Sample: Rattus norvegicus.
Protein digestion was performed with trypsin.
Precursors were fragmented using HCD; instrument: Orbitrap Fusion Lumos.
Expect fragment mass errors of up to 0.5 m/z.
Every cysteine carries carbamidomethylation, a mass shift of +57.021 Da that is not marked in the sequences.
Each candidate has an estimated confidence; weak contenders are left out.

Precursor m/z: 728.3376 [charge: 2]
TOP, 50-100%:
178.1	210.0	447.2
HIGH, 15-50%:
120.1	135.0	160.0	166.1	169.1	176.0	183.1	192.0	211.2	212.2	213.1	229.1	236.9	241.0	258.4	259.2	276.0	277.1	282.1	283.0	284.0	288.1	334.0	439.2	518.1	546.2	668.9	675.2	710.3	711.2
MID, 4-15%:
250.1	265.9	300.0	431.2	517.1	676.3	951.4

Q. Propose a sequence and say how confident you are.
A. [+27.9949]-HAPLVEFEEEEV, fairly confident, 90%

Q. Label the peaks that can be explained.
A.
m/z 166.1: b1
m/z 236.9: b2
m/z 334.0: b3
m/z 447.2: b4
m/z 546.2: b5
m/z 675.2: b6
m/z 951.4: b8
m/z 518.1: a5
m/z 120.1: imm(F)
m/z 676.3: b6 isotope

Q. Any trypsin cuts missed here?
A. No missed sites.

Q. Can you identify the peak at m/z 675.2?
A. The m/z 675.2 peak is b6, meaning the first 6 residues (HAPLVE), charge 1+.

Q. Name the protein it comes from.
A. Methylcrotonoyl-CoA carboxylase subunit alpha, mitochondrial (Mccc1, Q5I0C3), residues 704 to 715.